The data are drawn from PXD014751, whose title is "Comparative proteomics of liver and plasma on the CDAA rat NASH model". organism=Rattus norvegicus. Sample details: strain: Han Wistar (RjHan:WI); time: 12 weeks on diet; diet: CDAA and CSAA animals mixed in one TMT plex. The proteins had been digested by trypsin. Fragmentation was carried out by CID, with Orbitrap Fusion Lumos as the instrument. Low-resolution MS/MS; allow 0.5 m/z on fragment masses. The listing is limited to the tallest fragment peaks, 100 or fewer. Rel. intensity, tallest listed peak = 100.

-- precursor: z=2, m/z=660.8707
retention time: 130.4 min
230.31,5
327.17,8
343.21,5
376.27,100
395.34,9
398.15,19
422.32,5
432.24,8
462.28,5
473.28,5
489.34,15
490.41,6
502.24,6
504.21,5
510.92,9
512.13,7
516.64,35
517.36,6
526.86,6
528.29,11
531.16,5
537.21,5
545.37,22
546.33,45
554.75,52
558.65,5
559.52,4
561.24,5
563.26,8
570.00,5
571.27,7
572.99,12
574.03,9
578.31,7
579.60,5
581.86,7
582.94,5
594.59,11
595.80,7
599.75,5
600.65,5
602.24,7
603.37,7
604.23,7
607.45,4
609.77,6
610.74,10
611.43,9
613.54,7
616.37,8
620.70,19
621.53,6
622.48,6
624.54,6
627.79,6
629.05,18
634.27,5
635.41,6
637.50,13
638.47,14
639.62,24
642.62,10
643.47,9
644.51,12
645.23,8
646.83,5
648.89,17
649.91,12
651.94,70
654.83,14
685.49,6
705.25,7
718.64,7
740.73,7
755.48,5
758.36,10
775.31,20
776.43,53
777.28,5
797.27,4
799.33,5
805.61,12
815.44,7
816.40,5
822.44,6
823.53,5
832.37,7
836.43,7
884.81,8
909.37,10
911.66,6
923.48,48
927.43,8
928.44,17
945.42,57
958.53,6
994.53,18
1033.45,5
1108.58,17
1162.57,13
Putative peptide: VINAFDDGLK(tmt) - 0.99
Theoretical neutral mass: 1319.7288 Da; Error: -1.5 ppm; Intensity explained: 50%; Cleavages seen: 8 of 9; Neutral mass: 1319.727 Da
Peak identities: {"y1": 376.27, "y2": 489.34, "y3": 546.33, "y5": 776.43, "y6": 923.48, "y6++": 462.28, "y7": 994.53, "y8": 1108.58, "y8++": 554.75, "y9++": 611.43, "b3": 327.17, "b4": 398.15, "b5": 545.37, "b7": 775.31, "b8": 832.37, "b9": 945.42, "b9-H2O": 927.43, "b9-NH3": 928.44, "b5-NH3 or y3-H2O": 528.29, "b7-NH3 or y5-H2O": 758.36, "prec-H2O++": 651.94, "y2 isotope": 490.41, "y5 isotope": 777.28}